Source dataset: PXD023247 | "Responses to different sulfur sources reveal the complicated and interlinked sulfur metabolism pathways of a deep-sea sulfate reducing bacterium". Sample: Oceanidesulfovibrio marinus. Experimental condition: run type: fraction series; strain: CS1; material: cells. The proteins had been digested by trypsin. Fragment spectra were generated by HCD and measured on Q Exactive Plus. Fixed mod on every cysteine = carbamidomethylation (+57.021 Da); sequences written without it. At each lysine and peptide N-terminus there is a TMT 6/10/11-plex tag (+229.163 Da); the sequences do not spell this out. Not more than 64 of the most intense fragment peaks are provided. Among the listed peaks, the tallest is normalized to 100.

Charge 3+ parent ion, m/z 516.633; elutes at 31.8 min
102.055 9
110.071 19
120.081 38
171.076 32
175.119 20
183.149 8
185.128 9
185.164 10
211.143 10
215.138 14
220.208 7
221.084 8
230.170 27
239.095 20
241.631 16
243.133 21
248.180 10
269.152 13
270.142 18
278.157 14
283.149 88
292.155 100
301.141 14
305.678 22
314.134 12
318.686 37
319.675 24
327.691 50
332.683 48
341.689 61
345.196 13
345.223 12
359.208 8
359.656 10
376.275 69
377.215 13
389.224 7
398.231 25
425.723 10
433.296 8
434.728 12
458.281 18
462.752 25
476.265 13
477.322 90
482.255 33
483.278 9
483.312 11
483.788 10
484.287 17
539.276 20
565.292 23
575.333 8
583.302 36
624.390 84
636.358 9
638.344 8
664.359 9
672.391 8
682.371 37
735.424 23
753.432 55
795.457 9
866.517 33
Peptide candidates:
  DHTVLEFTK: high, 99%
Formula: C65[13C]8H116N14[15N]2O20
Monoisotopic mass: 1546.8761 Da
Cleavages seen: 8 of 8
Residues whose order the peaks leave open: none
Marked peaks: 292.16: b3(2+); 477.32: y2; 283.15: b3-18(2+); 624.39: y3; 376.28: y1; 341.69: b4(2+); 753.43: y4; 332.68: b4-18(2+); 120.08: immonium F; 682.37: b4; 583.30: b3; 482.26: b2; 866.52: y5; 230.17: tag ion; 398.23: b5(2+); 462.75: b6(2+); 735.42: y4-18; 565.29: b3-18; 243.13: internal-LE; 110.07: immonium H; 241.63: b2(2+); 215.14: internal-LE-28; 345.20: b1; 795.46: b5; 102.06: immonium E; 664.36: b4-18; 389.22: b5-18(2+)